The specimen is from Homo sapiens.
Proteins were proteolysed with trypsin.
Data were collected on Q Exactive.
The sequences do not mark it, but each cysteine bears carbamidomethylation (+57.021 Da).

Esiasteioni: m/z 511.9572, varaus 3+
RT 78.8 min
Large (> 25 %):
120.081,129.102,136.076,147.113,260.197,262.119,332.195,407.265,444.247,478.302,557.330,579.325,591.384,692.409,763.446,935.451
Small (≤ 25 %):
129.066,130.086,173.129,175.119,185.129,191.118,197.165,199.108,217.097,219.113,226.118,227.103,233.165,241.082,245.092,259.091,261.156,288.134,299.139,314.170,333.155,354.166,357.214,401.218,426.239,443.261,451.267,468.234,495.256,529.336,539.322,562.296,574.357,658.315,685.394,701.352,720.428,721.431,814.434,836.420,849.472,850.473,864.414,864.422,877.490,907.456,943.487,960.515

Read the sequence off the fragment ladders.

The precursor at m/z 511.9572, charge 3+, has a neutral mass of 1532.850 Da.

y ladder, starting at 19.018 for water plus a proton, read from the C-terminus:
y1 147.113: +128.095 = K
y2 260.197: +113.084 = L/I
y3 407.265: +147.068 = F
y4 478.302: +71.037 = A
y5 591.384: +113.082 = L/I
y6 720.428: +129.044 = E
y7 849.472: +129.044 = E
MH+ exceeds the last y ion by 684.39, corresponding to a gap, not read here

b ladder (N-terminus first), start = proton (1.007):
b 357.214: +356.207 = a gap, not read here
b 444.247: +87.033 = S
b 557.330: +113.083 = L/I
b 685.394: +128.064 = Q
b 814.434: +129.040 = E

Result: [356.207 Da]SLQEELAFLK, incomplete where a mass is shown. L stands for leucine or isoleucine, which have the same mass.

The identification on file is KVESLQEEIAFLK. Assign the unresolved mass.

The gap of 356.207 is KVE, calculated 356.206.
Total: 1532.845 Da calculated, 1532.850 Da from the precursor.

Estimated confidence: 0.99
Peak annotations: 120.08 (immonium F); 129.10 (y_1-H2O); 130.09 (y_1-NH3); 147.11 (y_1); 260.20 (y_2); 314.17 (int. EIA); 332.20 (int. IAF); 357.21 (b_3); 407.27 (y_3); 426.24 (b_4-H2O); 444.25 (b_4); 478.30 (y_4); 529.34 (a_5); 539.32 (b_5-H2O); 557.33 (b_5); 574.36 (y_5-NH3); 591.38 (y_5); 685.39 (b_6); 720.43 (y_6); 814.43 (b_7); 849.47 (y_7)